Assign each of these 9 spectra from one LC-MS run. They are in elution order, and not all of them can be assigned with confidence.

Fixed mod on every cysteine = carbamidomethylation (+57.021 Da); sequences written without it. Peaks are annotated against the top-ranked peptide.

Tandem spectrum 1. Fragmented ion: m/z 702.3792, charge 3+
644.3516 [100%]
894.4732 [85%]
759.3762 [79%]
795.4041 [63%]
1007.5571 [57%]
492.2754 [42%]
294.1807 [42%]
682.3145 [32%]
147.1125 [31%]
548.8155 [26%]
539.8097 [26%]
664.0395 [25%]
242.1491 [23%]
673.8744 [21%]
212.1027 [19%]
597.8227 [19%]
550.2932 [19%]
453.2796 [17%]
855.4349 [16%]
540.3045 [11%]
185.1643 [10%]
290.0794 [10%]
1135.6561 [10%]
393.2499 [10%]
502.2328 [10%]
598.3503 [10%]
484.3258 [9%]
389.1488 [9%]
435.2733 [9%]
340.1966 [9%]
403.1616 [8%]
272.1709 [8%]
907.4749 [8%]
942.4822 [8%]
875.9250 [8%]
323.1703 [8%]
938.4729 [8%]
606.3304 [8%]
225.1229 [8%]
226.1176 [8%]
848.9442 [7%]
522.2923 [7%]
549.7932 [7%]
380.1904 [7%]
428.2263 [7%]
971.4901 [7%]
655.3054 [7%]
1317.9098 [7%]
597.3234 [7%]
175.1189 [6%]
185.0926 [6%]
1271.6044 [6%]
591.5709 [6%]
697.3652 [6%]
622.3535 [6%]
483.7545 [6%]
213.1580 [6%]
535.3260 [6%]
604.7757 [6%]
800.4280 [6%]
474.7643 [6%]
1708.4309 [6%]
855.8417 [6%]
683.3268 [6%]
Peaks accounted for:
y1 147.1125
a2 185.0926
internal LV-CO 185.1643
internal PN 212.1027
internal LV 213.1580
internal CE 290.0794
y2 294.1807
internal PNK 340.1966
b6²⁺ 380.1904
internal CEV 389.1488
y3 393.2499
internal LCE 403.1616
internal PNKL 453.2796
internal VLCE 502.2328
y4 522.2923
b9²⁺ 549.7932
b10-H2O²⁺ 597.3234
b10-NH3²⁺ 597.8227
b10²⁺ 606.3304
b5 644.3516
y16³⁺ 664.0395
y11²⁺ 673.8744
y5 682.3145
b6 759.3762
y6 795.4041
y7 894.4732
b16-NH3²⁺ 971.4901
y8 1007.5571
y9 1135.6561
Likeliest peptide: DPFRKDPNKLVLCEVFK
Probability: 99%
Close rivals: -

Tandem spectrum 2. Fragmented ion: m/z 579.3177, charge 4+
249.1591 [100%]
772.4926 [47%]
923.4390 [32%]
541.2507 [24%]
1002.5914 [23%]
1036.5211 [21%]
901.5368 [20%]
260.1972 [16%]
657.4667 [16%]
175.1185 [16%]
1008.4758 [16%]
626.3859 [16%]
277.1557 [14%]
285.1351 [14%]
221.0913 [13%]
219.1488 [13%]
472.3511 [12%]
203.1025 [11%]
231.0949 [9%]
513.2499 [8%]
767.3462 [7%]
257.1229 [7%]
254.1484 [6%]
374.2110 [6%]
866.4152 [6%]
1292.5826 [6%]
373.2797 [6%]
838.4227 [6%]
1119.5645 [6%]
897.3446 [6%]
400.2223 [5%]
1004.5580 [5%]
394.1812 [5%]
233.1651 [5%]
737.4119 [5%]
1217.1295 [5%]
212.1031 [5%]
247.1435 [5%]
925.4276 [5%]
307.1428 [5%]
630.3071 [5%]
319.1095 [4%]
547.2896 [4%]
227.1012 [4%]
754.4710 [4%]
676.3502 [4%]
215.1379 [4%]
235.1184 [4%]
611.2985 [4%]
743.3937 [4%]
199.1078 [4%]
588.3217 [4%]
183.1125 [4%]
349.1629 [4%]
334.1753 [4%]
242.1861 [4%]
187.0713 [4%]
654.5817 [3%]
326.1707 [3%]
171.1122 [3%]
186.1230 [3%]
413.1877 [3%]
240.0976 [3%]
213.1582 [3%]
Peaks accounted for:
internal GL 171.1122
internal GK 186.1230
internal PE-CO 199.1078
internal VI 213.1582
internal LT 215.1379
internal YG 221.0913
internal PE 227.1012
internal HP 235.1184
y2-H2O 242.1861
a2 249.1591
internal GAQ 257.1229
y2 260.1972
b2 277.1557
internal FH 285.1351
internal PEV 326.1707
b3 334.1753
y3 373.2797
internal N[Deamidated]GKV 400.2223
y4 472.3511
b9-H2O²⁺ 513.2499
y6 657.4667
y7 772.4926
y8 901.5368
y9 1002.5914
Likeliest peptide: LYGAQFHPEVGLTEN[Deamidated]GKVILK
Probability: 90%
Close rivals: -

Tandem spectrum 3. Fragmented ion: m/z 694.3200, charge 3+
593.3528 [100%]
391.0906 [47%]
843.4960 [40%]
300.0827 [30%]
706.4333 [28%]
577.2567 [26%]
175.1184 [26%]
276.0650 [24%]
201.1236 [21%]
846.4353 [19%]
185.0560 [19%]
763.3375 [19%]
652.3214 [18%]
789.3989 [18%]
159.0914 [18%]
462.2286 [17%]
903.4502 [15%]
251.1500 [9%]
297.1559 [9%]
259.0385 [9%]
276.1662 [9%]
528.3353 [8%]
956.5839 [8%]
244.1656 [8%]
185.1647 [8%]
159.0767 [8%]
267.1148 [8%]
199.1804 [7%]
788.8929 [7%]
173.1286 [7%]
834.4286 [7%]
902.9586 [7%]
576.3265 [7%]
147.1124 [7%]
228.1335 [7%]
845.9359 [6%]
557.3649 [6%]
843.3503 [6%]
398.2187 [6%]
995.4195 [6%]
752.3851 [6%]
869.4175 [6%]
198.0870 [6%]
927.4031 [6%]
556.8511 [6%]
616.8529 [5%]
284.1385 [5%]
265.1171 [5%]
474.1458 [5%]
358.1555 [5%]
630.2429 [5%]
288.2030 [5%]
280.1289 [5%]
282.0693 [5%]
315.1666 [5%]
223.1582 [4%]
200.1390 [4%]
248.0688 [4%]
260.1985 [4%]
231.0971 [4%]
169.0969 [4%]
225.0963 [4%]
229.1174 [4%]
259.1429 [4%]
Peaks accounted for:
internal PA 169.0969
y1 175.1184
internal DI-CO 201.1236
internal DI 229.1174
a2 248.0688
internal LH 251.1500
b2 276.0650
y2 288.2030
b3 391.0906
internal FLH 398.2187
y5-NH3 576.3265
y5 593.3528
y10²⁺ 616.8529
y6 706.4333
y13²⁺ 789.3989
y7 843.4960
y14²⁺ 845.9359
y15²⁺ 903.4502
y8 956.5839
Likeliest peptide: DCDIN[Deamidated]DDEFLHLPAHLR
Probability: 98%
Close rivals: -

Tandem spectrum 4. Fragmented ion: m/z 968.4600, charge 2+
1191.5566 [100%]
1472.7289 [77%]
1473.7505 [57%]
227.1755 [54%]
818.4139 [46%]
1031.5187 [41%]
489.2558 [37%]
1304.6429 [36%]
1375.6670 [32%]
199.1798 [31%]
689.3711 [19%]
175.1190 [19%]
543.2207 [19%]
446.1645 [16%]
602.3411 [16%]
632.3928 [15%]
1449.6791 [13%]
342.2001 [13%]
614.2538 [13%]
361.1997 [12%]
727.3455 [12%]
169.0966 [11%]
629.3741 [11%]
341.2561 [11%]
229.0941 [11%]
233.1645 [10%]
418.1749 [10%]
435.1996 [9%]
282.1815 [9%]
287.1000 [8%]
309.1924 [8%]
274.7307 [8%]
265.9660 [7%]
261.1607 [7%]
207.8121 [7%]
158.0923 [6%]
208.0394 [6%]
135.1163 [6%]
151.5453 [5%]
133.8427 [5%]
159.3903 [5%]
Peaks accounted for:
y1-NH3 158.0923
internal PA 169.0966
y1 175.1190
internal NN 229.0941
internal PAL 282.1815
y2 361.1997
b4-NH3 446.1645
y3 489.2558
b5-NH3 543.2207
y4 602.3411
b6-NH3 614.2538
y5 689.3711
b7-NH3 727.3455
y6 818.4139
y8 1031.5187
y9 1191.5566
y10 1304.6429
y11 1375.6670
y12 1472.7289
Likeliest peptide: FSNNPALCNVESIQWR via the M+1 peak
Probability: 70%
Close rivals: FSNN[Deamidated]PALCNVESIQWR 10%; FSN[Deamidated]NPALCNVESIQWR 10%

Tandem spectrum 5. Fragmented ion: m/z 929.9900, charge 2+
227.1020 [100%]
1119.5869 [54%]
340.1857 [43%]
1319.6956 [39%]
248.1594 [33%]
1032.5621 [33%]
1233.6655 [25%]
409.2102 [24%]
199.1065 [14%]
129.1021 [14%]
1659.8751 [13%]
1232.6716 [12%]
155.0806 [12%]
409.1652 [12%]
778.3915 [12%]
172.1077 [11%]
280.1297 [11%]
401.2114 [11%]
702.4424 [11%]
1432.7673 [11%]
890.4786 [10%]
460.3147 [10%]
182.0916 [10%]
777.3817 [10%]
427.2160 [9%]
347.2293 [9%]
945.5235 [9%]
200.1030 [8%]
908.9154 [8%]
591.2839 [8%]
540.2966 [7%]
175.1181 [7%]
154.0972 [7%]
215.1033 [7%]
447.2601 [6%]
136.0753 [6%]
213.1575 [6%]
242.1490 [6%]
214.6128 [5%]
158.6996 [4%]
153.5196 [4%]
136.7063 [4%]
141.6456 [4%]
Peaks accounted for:
y1-H2O 129.1021
a2 172.1077
b2-H2O 182.0916
internal PE-CO 199.1065
b2 200.1030
internal LV 213.1575
internal PE 227.1020
y2 248.1594
b3-NH3 280.1297
internal PEL 340.1857
y3 347.2293
b4-NH3 409.1652
internal PELS 427.2160
y4 460.3147
y6 702.4424
y8 945.5235
y9 1032.5621
y10 1119.5869
y11 1232.6716
y11 iso1 1233.6655
y12 1319.6956
y13 1432.7673
Likeliest peptide: QAPELSLSSQDLELVTK via the M+1 peak
Probability: 85%
Close rivals: something unlisted 15%

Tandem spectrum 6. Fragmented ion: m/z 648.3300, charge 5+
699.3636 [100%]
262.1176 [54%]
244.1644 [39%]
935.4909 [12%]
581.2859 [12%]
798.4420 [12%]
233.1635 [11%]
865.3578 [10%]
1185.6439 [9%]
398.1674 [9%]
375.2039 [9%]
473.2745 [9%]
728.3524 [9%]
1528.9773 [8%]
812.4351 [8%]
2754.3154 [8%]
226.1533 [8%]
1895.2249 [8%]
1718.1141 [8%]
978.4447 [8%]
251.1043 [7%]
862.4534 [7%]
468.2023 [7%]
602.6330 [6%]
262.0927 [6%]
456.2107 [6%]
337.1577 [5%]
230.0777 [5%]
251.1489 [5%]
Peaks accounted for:
y2-H2O 226.1533
internal ND 230.0777
y2 244.1644
internal HI 251.1489
b2 262.1176
b3 375.2039
internal PAND 398.1674
internal PEGAT 456.2107
internal MQHA 468.2023
y5 473.2745
y7 699.3636
y8 798.4420
y15²⁺ 812.4351
y9 935.4909
y11 1185.6439
Likeliest peptide: [Carbamyl]-AFLMQHAPANDYLVTSHIHLHVPEGATPK
Probability: 90%
Close rivals: -

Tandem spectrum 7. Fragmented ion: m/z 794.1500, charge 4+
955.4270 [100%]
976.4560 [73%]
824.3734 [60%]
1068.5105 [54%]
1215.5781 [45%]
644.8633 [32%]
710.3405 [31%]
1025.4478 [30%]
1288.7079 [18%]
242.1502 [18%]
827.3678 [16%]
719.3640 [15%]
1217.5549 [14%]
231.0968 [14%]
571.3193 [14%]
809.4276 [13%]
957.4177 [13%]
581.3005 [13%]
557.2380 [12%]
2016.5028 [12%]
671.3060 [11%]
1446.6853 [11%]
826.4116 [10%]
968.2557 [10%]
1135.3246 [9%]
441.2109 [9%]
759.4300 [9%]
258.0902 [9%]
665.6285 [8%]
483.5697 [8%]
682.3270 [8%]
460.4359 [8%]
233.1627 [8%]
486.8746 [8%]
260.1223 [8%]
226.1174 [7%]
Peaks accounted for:
internal TE 231.0968
y4 581.3005
b10²⁺ 644.8633
y5 710.3405
b5-H2O 719.3640
y7 955.4270
y8 1068.5105
y9 1215.5781
b10 1288.7079
Likeliest peptide: RFNRYPLIIDPSGQATEFIMNEYKDR
Probability: 90%
Close rivals: -

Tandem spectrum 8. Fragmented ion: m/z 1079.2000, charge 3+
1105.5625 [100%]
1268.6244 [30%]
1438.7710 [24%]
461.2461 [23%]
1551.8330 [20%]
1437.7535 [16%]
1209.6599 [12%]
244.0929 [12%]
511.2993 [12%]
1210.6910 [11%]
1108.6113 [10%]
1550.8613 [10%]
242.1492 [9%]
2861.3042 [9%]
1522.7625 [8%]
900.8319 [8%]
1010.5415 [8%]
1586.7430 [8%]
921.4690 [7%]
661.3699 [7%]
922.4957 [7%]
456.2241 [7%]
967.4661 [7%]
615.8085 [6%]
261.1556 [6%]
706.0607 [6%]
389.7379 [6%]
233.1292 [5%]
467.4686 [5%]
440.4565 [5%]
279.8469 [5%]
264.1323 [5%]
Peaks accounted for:
b3 242.1492
b5-H2O 456.2241
y4 461.2461
y8 921.4690
y10 1105.5625
y11 1268.6244
y14 1586.7430
Likeliest peptide: LAGMTLTYDPTTAAIQNGFYPSPYSIATNR via the M+1 peak
Probability: 60%
Close rivals: something unlisted 40%

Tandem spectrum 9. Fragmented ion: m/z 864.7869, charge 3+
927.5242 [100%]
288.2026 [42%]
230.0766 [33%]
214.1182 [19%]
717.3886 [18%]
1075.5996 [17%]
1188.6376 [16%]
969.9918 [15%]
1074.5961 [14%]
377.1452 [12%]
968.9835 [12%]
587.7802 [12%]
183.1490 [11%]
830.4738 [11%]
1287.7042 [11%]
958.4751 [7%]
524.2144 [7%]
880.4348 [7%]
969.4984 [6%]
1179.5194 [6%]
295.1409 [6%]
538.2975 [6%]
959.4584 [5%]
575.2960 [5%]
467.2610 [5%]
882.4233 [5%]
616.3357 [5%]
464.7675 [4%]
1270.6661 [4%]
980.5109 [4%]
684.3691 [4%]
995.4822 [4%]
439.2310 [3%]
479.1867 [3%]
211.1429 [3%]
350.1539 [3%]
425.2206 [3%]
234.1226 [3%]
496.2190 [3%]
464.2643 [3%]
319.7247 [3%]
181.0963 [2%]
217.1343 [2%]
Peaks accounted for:
internal PI-CO 183.1490
internal PI 211.1429
internal VN 214.1182
b2 230.0766
y2 288.2026
b3 377.1452
y8²⁺ 464.2643
a4 496.2190
b4 524.2144
b10-H2O²⁺ 587.7802
y5 616.3357
y6 717.3886
y7 830.4738
y8 927.5242
y9 1074.5961
y9 iso1 1075.5996
y10 1188.6376
y11-NH3 1270.6661
y11 1287.7042
Likeliest peptide: NN[Deamidated]FFVEKNPTIVNFPITNVDLR
Probability: 55%
Close rivals: N[Deamidated]NFFVEKNPTIVNFPITNVDLR 45%
These differ only in where the modification sits.

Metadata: The sample is from Homo sapiens. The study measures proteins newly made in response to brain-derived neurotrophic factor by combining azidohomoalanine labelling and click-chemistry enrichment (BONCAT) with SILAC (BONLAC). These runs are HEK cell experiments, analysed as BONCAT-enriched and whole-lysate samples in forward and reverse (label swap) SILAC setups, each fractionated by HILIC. Sample details: material: cultured cells; fraction: HILIC fraction 11. Digest: trypsin. Fragmentation was done with HCD.